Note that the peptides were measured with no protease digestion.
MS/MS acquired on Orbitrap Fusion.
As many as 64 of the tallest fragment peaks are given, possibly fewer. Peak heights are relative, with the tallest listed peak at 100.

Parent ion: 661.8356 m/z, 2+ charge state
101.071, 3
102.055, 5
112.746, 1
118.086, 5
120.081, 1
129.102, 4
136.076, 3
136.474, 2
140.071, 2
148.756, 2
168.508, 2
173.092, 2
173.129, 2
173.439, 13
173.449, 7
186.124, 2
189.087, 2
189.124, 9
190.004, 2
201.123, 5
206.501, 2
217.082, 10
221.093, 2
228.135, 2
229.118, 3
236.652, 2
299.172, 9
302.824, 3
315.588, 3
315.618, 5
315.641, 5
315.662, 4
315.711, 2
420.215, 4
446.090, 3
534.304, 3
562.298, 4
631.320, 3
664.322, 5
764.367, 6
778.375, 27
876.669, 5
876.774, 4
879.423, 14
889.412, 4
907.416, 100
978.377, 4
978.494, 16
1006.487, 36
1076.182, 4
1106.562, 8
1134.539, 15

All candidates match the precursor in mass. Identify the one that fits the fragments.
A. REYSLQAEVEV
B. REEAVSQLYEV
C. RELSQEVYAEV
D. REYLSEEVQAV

Selected: D, REYLSEEVQAV.

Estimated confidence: 99%
Annotation: 118.086 y1; 189.124 y2; 562.298 b4; 778.375 b6; 907.416 b7; 1006.487 b8; 1134.539 b9; 299.172 y3-H2O; 631.320 b5-H2O; 889.412 b7-H2O; 534.304 a4; 879.423 a7; 978.494 a8; 173.129 int LS-CO; 189.087 int SE-CO; 201.123 int LS; 217.082 int SE; 228.135 int VQ; 229.118 int EV; 101.071 imm Q; 102.055 imm E; 136.076 imm Y